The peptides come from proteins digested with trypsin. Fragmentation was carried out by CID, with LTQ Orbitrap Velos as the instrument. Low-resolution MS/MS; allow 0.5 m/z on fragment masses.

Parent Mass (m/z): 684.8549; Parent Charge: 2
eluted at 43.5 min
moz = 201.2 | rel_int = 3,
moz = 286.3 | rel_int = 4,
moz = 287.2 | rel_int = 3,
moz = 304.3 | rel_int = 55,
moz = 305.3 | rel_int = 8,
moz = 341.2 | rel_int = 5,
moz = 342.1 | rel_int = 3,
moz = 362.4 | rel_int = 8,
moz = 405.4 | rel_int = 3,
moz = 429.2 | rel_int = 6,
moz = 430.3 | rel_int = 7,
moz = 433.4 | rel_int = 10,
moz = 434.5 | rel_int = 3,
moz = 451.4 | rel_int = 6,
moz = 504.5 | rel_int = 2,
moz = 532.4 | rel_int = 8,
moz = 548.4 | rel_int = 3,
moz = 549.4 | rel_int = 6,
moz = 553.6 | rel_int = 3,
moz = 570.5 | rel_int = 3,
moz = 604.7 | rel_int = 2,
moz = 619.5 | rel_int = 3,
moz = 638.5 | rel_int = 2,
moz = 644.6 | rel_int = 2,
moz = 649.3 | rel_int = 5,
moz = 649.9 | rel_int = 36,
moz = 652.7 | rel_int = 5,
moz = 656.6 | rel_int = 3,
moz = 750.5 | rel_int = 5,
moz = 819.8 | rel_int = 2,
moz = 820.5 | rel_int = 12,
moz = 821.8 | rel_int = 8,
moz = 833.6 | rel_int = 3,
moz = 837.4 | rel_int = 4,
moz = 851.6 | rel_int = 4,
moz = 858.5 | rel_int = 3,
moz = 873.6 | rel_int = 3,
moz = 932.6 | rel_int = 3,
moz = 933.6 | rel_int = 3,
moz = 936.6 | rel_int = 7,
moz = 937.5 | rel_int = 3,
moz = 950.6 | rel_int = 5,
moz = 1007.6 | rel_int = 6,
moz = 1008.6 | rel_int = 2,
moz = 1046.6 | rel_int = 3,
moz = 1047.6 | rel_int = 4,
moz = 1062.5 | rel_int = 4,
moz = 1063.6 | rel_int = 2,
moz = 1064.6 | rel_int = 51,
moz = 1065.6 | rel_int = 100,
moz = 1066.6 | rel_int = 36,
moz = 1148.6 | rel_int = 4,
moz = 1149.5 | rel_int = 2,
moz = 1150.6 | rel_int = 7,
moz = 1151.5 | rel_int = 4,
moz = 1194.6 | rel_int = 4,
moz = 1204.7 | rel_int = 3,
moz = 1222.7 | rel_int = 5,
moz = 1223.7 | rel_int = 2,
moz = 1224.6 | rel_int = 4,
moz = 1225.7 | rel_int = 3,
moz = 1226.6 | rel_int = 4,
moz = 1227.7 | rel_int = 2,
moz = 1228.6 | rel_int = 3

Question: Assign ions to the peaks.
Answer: y2-H2O (286.3), y2 (304.3), b1 (362.4), a2 (405.4), b2 (433.4), b2 isotope (434.5), b3 (532.4), y5 (619.5), b4 (750.5), y6-NH3 (820.5), b5-H2O (833.6), y6 (837.4), b5 (851.6), b6-H2O (932.6), y7 (936.6), y7 isotope (937.5), b6 (950.6), y8 (1007.6), y8 isotope (1008.6), b7-H2O (1047.6), b7 (1065.6), b7 isotope (1066.6), b8 (1194.6)

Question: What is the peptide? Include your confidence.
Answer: [iTRAQ8plex]-GAVW[Dioxidation]TVDER, probability 90%

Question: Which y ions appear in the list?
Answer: y2, y5, y6, y7 and y8.

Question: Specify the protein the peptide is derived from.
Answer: Forkhead box P4 (Foxp4, A0A0G2JXI7, Rattus norvegicus), residues 537 to 545 (other genes whose proteins hold it: 1).

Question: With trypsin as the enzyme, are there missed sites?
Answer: Zero.

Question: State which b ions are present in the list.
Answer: b1, b2, b3, b4, b5, b6, b7 and b8.